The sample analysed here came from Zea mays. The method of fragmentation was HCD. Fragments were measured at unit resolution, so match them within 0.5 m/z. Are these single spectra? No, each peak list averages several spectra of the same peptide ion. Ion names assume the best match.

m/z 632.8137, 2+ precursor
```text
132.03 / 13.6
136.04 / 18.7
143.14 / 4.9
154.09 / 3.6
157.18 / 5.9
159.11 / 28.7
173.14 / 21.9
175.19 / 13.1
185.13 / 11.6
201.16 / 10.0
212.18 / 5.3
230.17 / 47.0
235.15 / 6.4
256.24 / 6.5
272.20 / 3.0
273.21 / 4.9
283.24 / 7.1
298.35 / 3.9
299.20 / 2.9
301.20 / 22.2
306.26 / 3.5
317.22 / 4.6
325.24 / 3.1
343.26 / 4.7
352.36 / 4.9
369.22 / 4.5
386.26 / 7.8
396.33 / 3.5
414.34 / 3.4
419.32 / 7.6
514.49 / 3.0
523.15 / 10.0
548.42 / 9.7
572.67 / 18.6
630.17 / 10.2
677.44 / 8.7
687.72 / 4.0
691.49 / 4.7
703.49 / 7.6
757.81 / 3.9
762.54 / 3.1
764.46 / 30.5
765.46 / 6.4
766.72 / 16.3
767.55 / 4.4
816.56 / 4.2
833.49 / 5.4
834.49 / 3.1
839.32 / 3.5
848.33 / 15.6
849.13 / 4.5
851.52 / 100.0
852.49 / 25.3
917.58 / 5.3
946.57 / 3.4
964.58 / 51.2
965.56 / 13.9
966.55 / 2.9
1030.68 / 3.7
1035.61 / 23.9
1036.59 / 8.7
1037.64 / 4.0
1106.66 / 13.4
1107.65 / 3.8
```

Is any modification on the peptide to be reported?
Modifications to report: none.

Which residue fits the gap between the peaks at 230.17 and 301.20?
Gap of 71.03 observed, consistent with residue mass 71.04 for alanine (A).

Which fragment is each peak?
- y1 +R, 175.19
- y2 +M, 306.26
- y3 +L, 419.32
- y4 +E, 548.42
- y5 +E, 677.44
- y6 +S, 764.46
- y7 +S, 851.52
- y8 +L, 964.58
- y9 +A, 1035.61
- y10 +A, 1106.66
- b2 +SA, 159.11
- b3 +A, 230.17
- b4 +A, 301.20
- b5 +L, 414.34
- y1-H2O, 157.18
- y7-H2O, 833.49
- y8-H2O, 946.57
- b3-H2O, 212.18
- b4-H2O, 283.24
- b5-H2O, 396.33
- a4, 273.21
- a5, 386.26
- y6 M+1, 765.46
- y7 M+1, 852.49
- y8 M+1, 965.56
- y9 M+1, 1036.59
- y10 M+1, 1107.65

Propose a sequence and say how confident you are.
SAAALSSEELMR (prob. 99%)

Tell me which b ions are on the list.
b2, b3, b4 and b5.

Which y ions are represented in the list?
y1, y2, y3, y4, y5, y6, y7, y8, y9 and y10.